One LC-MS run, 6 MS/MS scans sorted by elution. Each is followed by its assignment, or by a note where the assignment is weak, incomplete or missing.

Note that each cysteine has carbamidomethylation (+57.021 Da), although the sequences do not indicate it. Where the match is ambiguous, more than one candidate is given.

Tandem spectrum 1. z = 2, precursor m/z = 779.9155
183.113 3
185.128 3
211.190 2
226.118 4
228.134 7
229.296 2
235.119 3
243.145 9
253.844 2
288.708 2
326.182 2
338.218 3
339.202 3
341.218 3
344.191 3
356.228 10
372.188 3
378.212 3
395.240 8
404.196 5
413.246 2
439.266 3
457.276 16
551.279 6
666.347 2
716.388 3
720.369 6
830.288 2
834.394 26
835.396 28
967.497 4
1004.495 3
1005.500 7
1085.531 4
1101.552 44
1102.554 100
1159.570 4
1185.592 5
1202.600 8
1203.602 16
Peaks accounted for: 551.279 (y5), 834.394 (y8 +PGE), 1004.495 (y10 +GL), 1101.552 (y11 +P), 1202.600 (y12 +T), 228.134 (b2 +IN), 356.228 (b3 +K), 457.276 (b4 +T), 338.218 (b3-H2O), 339.202 (b3-NH3), 439.266 (b4-H2O), 326.182 (NKT-H2O internal), 344.191 (NKT internal), 835.396 (y8 M+1), 1005.500 (y10 M+1), 1102.554 (y11 M+1), 1203.602 (y12 M+1)
Potential peptides: {"INKTPGLPGESTTSR picked at isotope +1": "90%"}
Modifications: none
Chemical formula: C65H112N20O24
Calculated monoisotopic mass: 1556.8158 Da
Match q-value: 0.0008
Precursor neutral mass: 1557.816 Da (M+1 peak)
Order not shown by the fragments: I1-N2, G6-L7, P8-E10, S11-R15

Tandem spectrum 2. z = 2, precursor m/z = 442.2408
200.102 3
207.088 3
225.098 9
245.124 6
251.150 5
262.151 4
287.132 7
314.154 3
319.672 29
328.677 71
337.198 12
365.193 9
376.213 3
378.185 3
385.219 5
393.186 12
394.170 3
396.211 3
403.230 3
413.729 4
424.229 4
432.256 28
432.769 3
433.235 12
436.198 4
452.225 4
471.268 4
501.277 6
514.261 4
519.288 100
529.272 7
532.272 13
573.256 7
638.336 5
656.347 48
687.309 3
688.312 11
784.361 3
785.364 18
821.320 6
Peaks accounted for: 262.151 (y2 +SR), 432.256 (y4 +GL), 519.288 (y5 +S), 656.347 (y6 +H), 328.677 (y6++), 385.219 (y7++ +I), 413.729 (y8++ +G), 365.193 (b4), 452.225 (b5 +S), 245.124 (y2-NH3), 501.277 (y5-H2O), 638.336 (y6-H2O), 319.672 (y6-H2O++), 376.213 (y7-H2O++), 337.198 (a4), 424.229 (a5), 433.235 (parent-H2O++), 207.088 (HS-H2O internal), 225.098 (HS internal), 251.150 (IH internal)
Potential peptides: {"GGIHSGLSR": "99%"}
Modifications: none
Chemical formula: C36H62N14O12
Calculated monoisotopic mass: 882.4672 Da
Precursor error: -0.1 ppm
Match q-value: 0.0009
Precursor neutral mass: 882.467 Da
Order not shown by the fragments: G6-L7, S8-R9

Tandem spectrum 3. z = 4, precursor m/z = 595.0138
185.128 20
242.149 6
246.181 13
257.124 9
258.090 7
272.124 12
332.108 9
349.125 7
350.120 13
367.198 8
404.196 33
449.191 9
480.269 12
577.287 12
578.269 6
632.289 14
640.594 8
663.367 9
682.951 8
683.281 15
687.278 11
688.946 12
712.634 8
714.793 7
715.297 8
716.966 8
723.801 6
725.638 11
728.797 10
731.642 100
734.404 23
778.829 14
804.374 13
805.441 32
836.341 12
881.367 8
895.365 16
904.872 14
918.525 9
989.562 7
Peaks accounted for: 404.196 (y3 +PCK), 632.289 (y5 +PM), 804.374 (y7 +TA), 836.341 (y17++), 904.872 (y18++ +H), 712.634 (y21+++ +AQQ), 731.642 (y22+++ +G), 185.128 (b2 +AL), 242.149 (b3 +G), 687.278 (b15++), 728.797 (b16-H2O++), 778.829 (b17-NH3++), 257.124 (QQ internal), 258.090 (PC internal)
Potential peptides: {"ALGAQQHDGAGSAGNTVTAPMPCK + a calcium ion in place of two protons (+37.947 Da) (site open)": "40%"}
Precursor neutral mass: 2376.026 Da

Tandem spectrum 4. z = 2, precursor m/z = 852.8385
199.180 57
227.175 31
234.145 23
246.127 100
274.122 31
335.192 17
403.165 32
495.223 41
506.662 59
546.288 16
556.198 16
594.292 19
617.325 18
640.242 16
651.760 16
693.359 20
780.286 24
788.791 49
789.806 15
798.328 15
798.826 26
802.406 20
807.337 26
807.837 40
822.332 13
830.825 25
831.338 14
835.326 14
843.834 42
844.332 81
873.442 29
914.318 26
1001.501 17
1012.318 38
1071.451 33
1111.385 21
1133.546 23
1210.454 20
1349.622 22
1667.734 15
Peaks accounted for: 234.145 (y2 +SK), 335.192 (y3 +T), 495.223 (y4 +C), 594.292 (y5 +V), 693.359 (y6 +V), 1071.451 (y10), 651.760 (y12++ +AC), 274.122 (b2 +CI), 403.165 (b3 +E), 1012.318 (b9), 1111.385 (b10 +V), 1210.454 (b11 +V), 246.127 (a2), 843.834 (parent-H2O++), 844.332 (parent-NH3++)
Potential peptides: {"CIEACPAGDVVCTSK with a calcium ion in place of two protons (+37.947 Da); the site is not settled": "90%"}
Precursor neutral mass: 1703.662 Da

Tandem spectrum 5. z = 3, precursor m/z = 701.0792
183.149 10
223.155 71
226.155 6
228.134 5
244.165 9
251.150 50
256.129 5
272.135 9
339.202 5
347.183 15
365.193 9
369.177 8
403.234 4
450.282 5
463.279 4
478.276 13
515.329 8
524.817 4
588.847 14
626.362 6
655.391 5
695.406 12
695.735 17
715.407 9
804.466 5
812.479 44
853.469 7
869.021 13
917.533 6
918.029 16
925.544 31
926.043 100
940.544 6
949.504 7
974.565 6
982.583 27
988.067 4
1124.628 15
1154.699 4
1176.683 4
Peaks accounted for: none
Potential peptides: unidentified
Precursor neutral mass: 2100.216 Da

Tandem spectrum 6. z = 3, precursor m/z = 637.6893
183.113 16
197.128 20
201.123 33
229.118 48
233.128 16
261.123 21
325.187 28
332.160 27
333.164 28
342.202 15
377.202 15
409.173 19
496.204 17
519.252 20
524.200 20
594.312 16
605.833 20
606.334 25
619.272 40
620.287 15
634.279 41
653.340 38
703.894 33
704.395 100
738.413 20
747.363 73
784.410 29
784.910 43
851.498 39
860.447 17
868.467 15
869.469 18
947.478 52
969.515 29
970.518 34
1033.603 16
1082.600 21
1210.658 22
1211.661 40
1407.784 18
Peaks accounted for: 519.252 (y4), 634.279 (y5 +D), 747.363 (y6 +L), 860.447 (y7 +I), 947.478 (y8 +S), 738.413 (b8), 851.498 (b9 +L), 1033.603 (b11-H2O), 342.202 (ILD internal)
Potential peptides: {"GLLKPGN(+0.98)GLLSILDDQTR": "80%"}
Precursor neutral mass: 1910.046 Da

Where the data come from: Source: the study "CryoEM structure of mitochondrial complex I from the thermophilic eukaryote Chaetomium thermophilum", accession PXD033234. Sample origin: Thermochaetoides thermophila. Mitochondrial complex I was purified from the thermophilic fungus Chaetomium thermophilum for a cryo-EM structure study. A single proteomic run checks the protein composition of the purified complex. Conditions of this sample: material: purified mitochondrial complex I. Proteins were cut into peptides with trypsin. Spectra were acquired by HCD fragmentation; the instrument was Orbitrap Fusion Lumos.